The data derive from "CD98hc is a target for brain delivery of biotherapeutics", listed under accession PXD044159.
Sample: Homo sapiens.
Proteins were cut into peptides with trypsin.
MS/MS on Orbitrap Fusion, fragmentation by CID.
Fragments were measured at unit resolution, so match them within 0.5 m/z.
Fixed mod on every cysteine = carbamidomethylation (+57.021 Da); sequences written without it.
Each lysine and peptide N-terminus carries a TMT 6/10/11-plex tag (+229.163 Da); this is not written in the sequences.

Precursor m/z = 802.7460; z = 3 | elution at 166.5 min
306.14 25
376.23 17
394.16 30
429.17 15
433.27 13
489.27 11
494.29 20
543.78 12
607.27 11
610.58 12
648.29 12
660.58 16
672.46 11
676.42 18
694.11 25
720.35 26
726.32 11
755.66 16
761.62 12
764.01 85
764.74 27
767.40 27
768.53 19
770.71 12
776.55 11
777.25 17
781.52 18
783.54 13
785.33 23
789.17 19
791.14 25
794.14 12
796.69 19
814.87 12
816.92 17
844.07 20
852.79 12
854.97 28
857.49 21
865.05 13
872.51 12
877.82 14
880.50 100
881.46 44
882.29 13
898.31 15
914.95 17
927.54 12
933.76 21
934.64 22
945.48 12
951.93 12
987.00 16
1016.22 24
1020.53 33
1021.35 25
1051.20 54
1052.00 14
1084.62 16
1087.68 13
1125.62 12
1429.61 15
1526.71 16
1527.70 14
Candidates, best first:
* TYICLPPAQLYHWVEMR: confident
Calculated mass: 2405.2227 Da | Mass error: -2.7 ppm | Explained intensity: 45% | Bonds covered: 10 of 16 | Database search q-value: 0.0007 | Protein match: Optic atrophy 3 protein (OPA3, Q9H6K4) | Location: 39-55 | Measured neutral mass: 2405.216 Da
Interpreted peaks: 306.14: y2; 429.17: y6 2+; 494.29: b2; 607.27: b3; 694.11: b10 2+; 720.35: y5; 764.01: y12 2+; 767.40: b4; 844.07: b12 2+; 857.49: y6; 880.50: b5; 881.46: b5 isotope; 987.00: b14 2+; 1020.53: y7; 1021.35: y7 isotope; 1051.20: b15 2+; 1429.61: y11; 1526.71: y12; 1527.70: y12 isotope